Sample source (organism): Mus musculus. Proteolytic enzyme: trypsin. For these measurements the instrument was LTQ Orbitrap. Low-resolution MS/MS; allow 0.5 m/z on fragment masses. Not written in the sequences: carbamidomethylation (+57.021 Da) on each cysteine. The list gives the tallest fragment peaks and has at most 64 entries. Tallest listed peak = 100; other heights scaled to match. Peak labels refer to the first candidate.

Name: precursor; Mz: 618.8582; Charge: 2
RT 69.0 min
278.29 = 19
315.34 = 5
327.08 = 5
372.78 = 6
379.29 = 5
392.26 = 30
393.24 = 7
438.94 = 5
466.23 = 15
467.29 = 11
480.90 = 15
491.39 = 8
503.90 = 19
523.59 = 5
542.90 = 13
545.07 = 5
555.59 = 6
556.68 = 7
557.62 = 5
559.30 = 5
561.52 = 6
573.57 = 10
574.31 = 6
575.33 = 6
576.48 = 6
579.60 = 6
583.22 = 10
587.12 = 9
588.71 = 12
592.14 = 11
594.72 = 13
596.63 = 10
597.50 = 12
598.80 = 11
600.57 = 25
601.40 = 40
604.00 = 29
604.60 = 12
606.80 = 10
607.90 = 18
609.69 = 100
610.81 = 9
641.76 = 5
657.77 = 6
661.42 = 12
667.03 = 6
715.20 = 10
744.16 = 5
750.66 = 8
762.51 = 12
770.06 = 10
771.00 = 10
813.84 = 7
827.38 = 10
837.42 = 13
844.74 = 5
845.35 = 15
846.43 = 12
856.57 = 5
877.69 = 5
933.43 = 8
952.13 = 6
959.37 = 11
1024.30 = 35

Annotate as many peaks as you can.
y2 278.29 | y3 392.26 | y4 491.39 | y5 604.60 | y6 661.42 | y7 762.51 | y9 1024.30 | b8 845.35 | b9 959.37 | b8-H2O 827.38 | prec-H2O++ 609.69 | y3 iso1 393.24

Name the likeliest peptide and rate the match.
VLFDTGLVNPR[+6.0201] 99%

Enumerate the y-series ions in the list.
y2, y3, y4, y5, y6, y7 and y9.

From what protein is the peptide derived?
Nidogen-1 (Nid1, P10493), residues 1055 to 1065.

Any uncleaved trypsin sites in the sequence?
Count: 0.